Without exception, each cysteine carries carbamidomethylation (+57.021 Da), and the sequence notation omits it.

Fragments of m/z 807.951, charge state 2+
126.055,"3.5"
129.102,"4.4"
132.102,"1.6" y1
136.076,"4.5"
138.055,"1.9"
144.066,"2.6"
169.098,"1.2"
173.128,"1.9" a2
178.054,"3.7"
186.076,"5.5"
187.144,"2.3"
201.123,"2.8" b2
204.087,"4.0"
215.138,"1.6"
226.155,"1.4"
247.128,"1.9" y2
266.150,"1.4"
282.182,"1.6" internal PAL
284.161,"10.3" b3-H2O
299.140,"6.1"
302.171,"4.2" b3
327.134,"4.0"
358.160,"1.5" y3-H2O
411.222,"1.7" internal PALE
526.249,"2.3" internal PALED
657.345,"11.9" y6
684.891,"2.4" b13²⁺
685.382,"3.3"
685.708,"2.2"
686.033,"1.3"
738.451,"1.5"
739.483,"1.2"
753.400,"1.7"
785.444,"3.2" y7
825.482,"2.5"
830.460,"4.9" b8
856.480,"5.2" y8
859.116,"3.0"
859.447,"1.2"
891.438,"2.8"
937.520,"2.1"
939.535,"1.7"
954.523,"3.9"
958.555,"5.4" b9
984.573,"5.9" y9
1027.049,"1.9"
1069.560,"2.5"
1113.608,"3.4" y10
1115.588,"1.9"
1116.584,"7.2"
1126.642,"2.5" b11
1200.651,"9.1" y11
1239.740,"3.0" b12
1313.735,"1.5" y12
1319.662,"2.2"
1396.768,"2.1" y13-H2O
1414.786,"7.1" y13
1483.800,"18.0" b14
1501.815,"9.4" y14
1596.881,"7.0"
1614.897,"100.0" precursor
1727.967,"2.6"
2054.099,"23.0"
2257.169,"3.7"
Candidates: {"LSTLSEKAKPALEDL": "99%"}
Calculated mass: 1613.8876 Da; Intensity explained: 64%; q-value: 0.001; Measured neutral mass: 1613.887 Da

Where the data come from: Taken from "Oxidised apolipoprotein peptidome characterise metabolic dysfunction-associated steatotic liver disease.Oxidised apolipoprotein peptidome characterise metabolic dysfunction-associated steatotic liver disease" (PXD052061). Biological source: Homo sapiens. Recorded for this sample: material: serum. Data were acquired on peptides that had not been treated with a protease. Analysis was carried out on Q Exactive.